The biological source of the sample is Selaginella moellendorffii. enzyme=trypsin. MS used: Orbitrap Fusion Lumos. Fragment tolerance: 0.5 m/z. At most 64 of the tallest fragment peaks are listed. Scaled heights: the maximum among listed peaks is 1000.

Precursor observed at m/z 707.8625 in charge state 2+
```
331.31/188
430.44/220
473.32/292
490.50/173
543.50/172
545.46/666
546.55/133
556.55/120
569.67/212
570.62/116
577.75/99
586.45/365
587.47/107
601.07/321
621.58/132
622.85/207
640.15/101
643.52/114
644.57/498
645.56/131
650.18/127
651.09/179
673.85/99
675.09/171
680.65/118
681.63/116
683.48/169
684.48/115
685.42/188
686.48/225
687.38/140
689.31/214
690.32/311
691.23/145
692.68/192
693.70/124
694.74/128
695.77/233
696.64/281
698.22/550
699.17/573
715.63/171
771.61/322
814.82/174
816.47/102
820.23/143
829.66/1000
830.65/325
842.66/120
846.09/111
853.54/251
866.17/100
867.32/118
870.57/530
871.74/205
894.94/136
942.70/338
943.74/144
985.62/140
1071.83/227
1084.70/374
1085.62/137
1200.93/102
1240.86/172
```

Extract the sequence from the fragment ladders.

The precursor, m/z 707.8625 with charge state 2+, has neutral mass 1413.710 Da.

y series, C-terminal end first, starting from the mass of water plus a proton (19.018):
y 331.31: +312.29 = tentatively R + R
y 430.44: +99.13 = V
y 545.46: +115.02 = D
y 644.57: +99.11 = V
y 715.63: +71.06 = A
y 829.66: +114.03 = N
y 942.70: +113.04 = L/I
y 1071.83: +129.13 = E
y 1200.93: +129.10 = E
Difference between MH+ and the last y ion: 213.79 = possibly D + V, or L/I + T

Reading the b ions from the N-terminus, with a proton (1.007) as the start:
b 473.32: +472.31 = a gap of unknown composition
b 586.45: +113.13 = L/I
b 771.61: +185.16 = possibly A + N, or G + K/Q
b 870.57: +98.96 = V
b 985.62: +115.05 = D
b 1084.70: +99.08 = V
b 1240.86: +156.16 = possibly R, or G + V
From: last b ion; to: whole peptide (MH+ - H2O); difference: 155.85 = R

What the steps support is (213.79 Da)EELNAVDV(156.16 Da)R; they leave the rest open. Mass does not tell L from I, so L stands for either.

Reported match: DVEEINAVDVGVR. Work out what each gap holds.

DV weighs 214.095, for the gap of 213.79.
GV weighs 156.090, for the gap of 156.16.
Whole peptide: calculated 1413.710 Da, measured 1413.710.

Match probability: 99%
Annotation: 331.31 [y3], 430.44 [y4], 545.46 [y5], 644.57 [y6], 715.63 [y7], 829.66 [y8], 942.70 [y9], 1071.83 [y10], 1200.93 [y11], 601.07 [y11^2], 473.32 [b4], 586.45 [b5], 771.61 [b7], 870.57 [b8], 985.62 [b9], 1084.70 [b10], 1240.86 [b12], 683.48 [b6-NH3], 853.54 [b8-NH3], 699.17 [parent-H2O^2], 546.55 [y5 13C], 587.47 [b5 13C], 645.56 [y6 13C], 830.65 [y8 13C], 871.74 [b8 13C], 943.74 [y9 13C], 1085.62 [b10 13C]